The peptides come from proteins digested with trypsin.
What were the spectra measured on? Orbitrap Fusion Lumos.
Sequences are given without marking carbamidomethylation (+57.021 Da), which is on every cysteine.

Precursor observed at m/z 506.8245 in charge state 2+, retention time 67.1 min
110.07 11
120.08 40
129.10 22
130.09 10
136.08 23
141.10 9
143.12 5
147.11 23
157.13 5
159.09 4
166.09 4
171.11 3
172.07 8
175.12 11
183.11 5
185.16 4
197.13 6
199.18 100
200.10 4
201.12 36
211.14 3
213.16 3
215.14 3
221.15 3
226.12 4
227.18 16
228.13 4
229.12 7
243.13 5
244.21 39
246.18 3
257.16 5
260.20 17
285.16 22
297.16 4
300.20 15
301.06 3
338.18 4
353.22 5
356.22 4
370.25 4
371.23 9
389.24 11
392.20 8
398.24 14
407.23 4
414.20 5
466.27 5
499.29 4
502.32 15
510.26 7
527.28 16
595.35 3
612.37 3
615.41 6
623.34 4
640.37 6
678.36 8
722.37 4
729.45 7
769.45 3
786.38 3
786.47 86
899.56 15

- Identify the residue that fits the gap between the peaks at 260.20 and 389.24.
  The step is 129.04; glutamate (E) has residue mass 129.04 and matches it.

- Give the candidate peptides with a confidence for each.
  LIGNIIELK, near certain

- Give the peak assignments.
  199.18 = a2 | 786.47 = y7 | 147.11 = y1 | 285.16 = IGN internal | 129.10 = y1-H2O | 260.20 = y2 | 227.18 = b2 | 899.56 = y8 | 502.32 = y4 | 398.24 = b4 | 389.24 = y3 | 130.09 = y1-NH3 | 371.23 = y3-H2O | 172.07 = GN internal | 729.45 = y6 | 615.41 = y5 | 143.12 = IG-CO internal | 243.13 = IE internal | 228.13 = NI internal | 356.22 = IIE internal | 370.25 = a4 | 215.14 = IE-CO internal | 769.45 = y7-NH3 | 171.11 = IG internal

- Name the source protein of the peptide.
  Rap/Ran GTPase-activating protein, putative (EHI_074060, C4M2Z5), residues 405 to 413.